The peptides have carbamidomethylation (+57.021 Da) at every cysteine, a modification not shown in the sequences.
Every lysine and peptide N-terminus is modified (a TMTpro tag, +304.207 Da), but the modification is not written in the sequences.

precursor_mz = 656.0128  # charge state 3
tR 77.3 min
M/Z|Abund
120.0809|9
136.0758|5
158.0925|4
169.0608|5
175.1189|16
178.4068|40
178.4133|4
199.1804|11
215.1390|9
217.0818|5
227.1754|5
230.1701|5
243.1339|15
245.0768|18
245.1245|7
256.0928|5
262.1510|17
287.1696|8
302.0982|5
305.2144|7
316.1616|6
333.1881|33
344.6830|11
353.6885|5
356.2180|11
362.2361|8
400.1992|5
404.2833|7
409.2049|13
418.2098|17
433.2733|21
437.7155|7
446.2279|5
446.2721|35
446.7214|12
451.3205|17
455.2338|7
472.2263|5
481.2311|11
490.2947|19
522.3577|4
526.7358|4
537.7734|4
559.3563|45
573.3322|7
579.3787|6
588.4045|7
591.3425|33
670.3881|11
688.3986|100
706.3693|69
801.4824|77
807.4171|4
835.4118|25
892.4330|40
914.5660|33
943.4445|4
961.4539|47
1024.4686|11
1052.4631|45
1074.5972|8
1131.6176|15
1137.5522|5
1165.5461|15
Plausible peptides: {"GAGTDEGCLIEILASR": "almost certain"}
Calculated mass: 1965.0162 Da; Precursor mass error: +0.2 ppm; Matched intensity: 74%; Bond coverage: 15 of 15; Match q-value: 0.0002; Protein: Annexin A4 (ANXA4, P09525); Protein positions: 101-116; Protein's organism: Homo sapiens; Order taken from the database: none
Fragment matches: 158.0925 y1-NH3, 175.1189 y1, 199.1804 LI-CO internal, 215.1390 IE-CO internal, 217.0818 TD internal, 227.1754 LI internal, 243.1339 IE internal, 245.0768 DE internal, 245.1245 y2-NH3, 262.1510 y2, 302.0982 DEG internal, 305.2144 intact tag, 316.1616 y3-NH3, 333.1881 y3, 356.2180 LIE internal, 362.2361 b1, 433.2733 b2, 446.2721 y4, 490.2947 b3, 559.3563 y5, 573.3322 b4-H2O, 591.3425 b4, 670.3881 y6-H2O, 688.3986 y6, 706.3693 b5, 801.4824 y7, 807.4171 a6, 835.4118 b6, 892.4330 b7, 914.5660 y8, 1024.4686 a8, 1052.4631 b8, 1074.5972 y9, 1131.6176 y10, 1137.5522 a9, 1165.5461 b9

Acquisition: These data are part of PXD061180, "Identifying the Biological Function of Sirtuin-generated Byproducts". Material from Homo sapiens was analysed. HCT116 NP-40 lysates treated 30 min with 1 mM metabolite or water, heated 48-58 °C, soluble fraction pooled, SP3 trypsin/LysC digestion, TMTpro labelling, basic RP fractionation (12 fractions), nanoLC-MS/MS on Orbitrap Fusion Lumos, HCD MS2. Cleaved with trypsin. The peptide ions were fragmented by HCD; the mass spectrometer was Orbitrap Fusion Lumos.